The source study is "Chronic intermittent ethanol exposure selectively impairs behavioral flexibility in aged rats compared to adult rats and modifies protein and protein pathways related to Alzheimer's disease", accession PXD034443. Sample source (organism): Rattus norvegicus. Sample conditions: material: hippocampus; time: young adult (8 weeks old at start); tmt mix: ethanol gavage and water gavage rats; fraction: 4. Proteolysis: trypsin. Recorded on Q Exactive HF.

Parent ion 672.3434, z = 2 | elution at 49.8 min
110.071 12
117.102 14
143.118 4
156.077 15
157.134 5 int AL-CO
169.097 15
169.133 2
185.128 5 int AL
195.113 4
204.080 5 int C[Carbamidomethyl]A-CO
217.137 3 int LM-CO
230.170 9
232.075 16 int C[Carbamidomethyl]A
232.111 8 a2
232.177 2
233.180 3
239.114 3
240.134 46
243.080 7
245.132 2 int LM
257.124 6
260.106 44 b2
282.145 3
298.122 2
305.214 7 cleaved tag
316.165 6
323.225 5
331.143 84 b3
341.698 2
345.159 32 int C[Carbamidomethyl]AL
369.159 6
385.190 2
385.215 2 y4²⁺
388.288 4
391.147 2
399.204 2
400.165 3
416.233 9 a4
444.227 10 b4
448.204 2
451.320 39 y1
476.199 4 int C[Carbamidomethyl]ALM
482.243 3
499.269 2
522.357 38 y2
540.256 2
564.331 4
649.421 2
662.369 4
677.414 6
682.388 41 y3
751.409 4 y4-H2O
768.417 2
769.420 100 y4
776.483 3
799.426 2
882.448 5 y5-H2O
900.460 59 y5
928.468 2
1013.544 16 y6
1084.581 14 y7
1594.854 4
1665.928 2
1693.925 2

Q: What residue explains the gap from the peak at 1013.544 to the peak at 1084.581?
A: gap=71.037; residue=alanine (A); residue mass=71.037

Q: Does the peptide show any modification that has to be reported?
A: Yes. To be listed: carbamidomethylation on C2, carbamidomethylation on C7 and a TMTpro tag on K9.

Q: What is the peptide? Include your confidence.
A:
  VC[Carbamidomethyl]ALMSC[Carbamidomethyl]AK[TMTpro] - 0.99